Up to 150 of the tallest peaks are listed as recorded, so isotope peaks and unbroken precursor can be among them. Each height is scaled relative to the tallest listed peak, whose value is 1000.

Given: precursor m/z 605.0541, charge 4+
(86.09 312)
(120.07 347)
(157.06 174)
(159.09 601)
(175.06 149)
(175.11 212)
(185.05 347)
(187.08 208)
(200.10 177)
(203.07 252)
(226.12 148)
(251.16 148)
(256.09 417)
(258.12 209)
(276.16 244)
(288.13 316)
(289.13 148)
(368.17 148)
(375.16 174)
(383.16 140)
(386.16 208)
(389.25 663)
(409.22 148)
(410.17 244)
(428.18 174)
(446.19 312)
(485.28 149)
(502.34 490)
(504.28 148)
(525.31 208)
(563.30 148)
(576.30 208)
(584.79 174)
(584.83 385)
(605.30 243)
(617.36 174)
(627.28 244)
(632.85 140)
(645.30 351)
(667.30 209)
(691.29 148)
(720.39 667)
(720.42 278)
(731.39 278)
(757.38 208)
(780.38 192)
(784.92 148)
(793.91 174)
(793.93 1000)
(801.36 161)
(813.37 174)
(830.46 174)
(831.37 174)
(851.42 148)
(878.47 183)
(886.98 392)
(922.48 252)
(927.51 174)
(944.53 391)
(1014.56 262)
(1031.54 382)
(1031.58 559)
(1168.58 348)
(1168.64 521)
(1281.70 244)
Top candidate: DSATAQAWFSAIHSNVNDLLTR
Probability: 0.99
PTMs: none | Calculated mass: 2416.1771 Da | Error: +4.2 ppm | Protein match: Beta-1-syntrophin (SNTB1, Q13884) | Position in protein: 282-303 | Species: Homo sapiens | Measured neutral mass: 2416.187 Da | Residues the ladder does not order: D1-S2, A3-T4, S10-A11, L20-R22
Explained peaks:
| m/z | ion |
|---|---|
| 159.09 | Imm-W |
| 185.05 | b2-H2O |
| 203.07 | b2 |
| 258.12 | internal AW |
| 375.16 | b4 |
| 389.25 | y3 |
| 428.18 | b5-H2O |
| 446.19 | b5 |
| 502.34 | y4 |
| 576.30 | y10-NH3++ |
| 617.36 | y5 |
| 627.28 | b7-H2O |
| 632.85 | y11-NH3++ |
| 720.39 | y13++ |
| 731.39 | y6 |
| 784.92 | y14-H2O++ |
| 793.93 | y14++ |
| 830.46 | y7 |
| 831.37 | b8 |
| 886.98 | y15++ |
| 922.48 | y16++ |
| 927.51 | y8-NH3 |
| 944.53 | y8 |
| 1031.54 | y9 |
| 1168.58 | y10 |
| 1281.70 | y11 |

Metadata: Sample source (organism): Homo sapiens. Proteolysis was carried out with trypsin. MS instrument: TripleTOF 5600.